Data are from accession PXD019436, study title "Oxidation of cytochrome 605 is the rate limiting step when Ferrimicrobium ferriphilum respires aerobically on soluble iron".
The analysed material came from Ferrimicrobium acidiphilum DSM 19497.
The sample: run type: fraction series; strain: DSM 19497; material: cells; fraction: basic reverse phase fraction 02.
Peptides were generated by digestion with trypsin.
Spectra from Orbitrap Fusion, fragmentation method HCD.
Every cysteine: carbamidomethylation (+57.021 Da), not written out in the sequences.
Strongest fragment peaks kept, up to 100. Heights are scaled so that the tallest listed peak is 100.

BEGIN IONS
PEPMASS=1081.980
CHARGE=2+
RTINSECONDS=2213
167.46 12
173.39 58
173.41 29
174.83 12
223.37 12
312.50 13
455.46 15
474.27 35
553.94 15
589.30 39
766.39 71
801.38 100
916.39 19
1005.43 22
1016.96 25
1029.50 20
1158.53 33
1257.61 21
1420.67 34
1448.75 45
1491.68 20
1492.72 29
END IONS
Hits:
  MPGAADEAYVEIDPDN[+0.9840]GEIR (90%)
PTMs: deamidation on N16
Chemical formula: C91H139N23O36S
Calculated monoisotopic mass: 2161.9474 Da
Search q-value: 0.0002
Species: Ferrimicrobium acidiphilum
Observed mass: 2161.945 Da
Order not shown by the fragments: M1-E7, P14-D15, G17-R20
Fragment assignments:
474.27 → y4
589.30 → y5 +N[+0.9840]
801.38 → y7 +PD
916.39 → y8 +D
1029.50 → y9 +I
1158.53 → y10 +E
1257.61 → y11 +V
1420.67 → y12 +Y
1491.68 → y13 +A
1005.43 → b10